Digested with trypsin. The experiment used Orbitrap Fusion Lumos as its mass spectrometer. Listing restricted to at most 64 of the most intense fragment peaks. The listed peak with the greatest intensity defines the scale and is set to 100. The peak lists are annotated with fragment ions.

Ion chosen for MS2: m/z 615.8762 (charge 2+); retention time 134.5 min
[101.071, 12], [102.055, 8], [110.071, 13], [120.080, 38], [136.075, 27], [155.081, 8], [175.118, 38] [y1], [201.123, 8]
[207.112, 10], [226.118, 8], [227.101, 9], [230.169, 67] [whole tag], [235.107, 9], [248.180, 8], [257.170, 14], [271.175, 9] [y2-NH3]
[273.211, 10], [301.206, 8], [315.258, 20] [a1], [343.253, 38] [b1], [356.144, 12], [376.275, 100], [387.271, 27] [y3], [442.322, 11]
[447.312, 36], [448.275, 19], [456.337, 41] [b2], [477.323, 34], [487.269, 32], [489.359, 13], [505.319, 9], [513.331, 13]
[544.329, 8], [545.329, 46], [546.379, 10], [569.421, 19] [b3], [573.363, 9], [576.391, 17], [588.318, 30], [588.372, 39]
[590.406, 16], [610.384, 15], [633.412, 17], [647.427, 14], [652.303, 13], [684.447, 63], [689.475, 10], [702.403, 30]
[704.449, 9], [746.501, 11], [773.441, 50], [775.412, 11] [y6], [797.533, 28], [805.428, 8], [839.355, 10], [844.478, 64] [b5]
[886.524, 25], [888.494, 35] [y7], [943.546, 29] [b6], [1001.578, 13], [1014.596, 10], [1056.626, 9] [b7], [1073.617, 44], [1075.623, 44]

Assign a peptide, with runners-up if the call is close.
1. [TMT6plex]-ILLC[Carbamidomethyl]DVLR, confident

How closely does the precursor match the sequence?
Using the theoretical m/z of 615.8757, one obtains an error of +0.8 ppm.

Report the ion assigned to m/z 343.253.
mz=343.253; ion=b1; description=the first residue (I), charge 1+